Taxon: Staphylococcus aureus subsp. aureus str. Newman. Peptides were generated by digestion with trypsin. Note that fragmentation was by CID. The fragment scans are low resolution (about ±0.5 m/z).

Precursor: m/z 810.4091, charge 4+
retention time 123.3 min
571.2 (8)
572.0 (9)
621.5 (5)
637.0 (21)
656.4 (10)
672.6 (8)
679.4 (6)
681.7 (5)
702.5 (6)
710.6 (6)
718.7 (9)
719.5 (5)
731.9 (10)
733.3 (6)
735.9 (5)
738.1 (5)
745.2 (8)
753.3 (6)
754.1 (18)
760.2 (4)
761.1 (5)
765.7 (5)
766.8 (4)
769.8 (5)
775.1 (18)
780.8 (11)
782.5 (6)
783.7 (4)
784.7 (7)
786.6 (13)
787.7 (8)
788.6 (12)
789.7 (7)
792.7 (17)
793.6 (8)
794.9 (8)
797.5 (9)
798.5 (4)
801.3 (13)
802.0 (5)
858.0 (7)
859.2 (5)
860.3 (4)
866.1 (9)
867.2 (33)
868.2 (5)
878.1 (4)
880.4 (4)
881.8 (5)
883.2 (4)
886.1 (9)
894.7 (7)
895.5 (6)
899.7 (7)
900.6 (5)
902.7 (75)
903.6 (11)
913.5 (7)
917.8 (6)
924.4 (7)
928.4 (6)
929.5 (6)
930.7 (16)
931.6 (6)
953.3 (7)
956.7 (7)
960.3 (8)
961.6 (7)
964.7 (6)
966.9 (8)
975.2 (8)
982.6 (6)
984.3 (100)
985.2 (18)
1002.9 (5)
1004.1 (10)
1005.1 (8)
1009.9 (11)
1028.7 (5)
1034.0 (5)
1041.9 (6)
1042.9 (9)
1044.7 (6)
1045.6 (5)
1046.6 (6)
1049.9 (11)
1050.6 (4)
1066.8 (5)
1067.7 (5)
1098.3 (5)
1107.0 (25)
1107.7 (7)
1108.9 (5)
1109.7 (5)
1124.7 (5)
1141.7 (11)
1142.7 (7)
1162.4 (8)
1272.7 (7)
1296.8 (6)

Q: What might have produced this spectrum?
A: LNEINSDIQNMYAENQGLLETDK[+8.0142]TIIDK[+8.0142]
Posterior probability: 95%
Next best: INEINSDIQNMYAENQGLLETDK[+8.0142]TIIDK[+8.0142], 5%
The I/L forms fit the peaks equally well.

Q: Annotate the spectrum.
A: 867.2 y15++ | 886.1 y23+++ | 902.7 y16++ | 984.3 y17++ | 1049.9 y18++ | 1107.0 y19++ | 1141.7 b10 | 1142.7 b10 M+1 | 1272.7 b11

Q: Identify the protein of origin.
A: Uncharacterized protein (NWMN_2444, A0A0H3KIY0), residues 31 to 58.

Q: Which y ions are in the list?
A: y15, y16, y17, y18, y19 and y23.

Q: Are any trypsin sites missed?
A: No missed cleavages.

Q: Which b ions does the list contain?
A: b10 and b11.